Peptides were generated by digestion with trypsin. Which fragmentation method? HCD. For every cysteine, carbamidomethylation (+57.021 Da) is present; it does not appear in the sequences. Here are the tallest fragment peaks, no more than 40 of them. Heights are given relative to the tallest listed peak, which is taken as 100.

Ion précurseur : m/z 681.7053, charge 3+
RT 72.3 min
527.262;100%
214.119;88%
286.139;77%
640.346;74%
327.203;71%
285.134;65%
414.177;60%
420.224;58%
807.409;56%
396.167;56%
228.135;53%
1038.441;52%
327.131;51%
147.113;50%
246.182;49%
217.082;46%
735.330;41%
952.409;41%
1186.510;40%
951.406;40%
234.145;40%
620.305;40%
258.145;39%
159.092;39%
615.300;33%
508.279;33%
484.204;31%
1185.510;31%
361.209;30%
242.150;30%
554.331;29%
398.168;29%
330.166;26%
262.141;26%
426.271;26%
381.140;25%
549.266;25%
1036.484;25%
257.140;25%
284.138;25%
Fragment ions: 147.113 [y1] | 262.141 [y2] | 361.209 [y3] | 508.279 [y4] | 807.409 [y7] | 1036.484 [y9] | 214.119 [b2] | 327.203 [b3] | 426.271 [b4] | 554.331 [b5] | 327.131 [internal DNP] | 398.168 [internal DNPA]
Likeliest peptide: VNIVQVQILDNPAMFVDK (prob. 99%)
Mods: none
Calculated monoisotopic mass: 2042.0870 Da
Share of listed intensity explained: 29%
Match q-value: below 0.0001
Precursor neutral mass: 2042.094 Da
Order taken from the database: V1-N2, V6-L9, D10-N11, P12-M14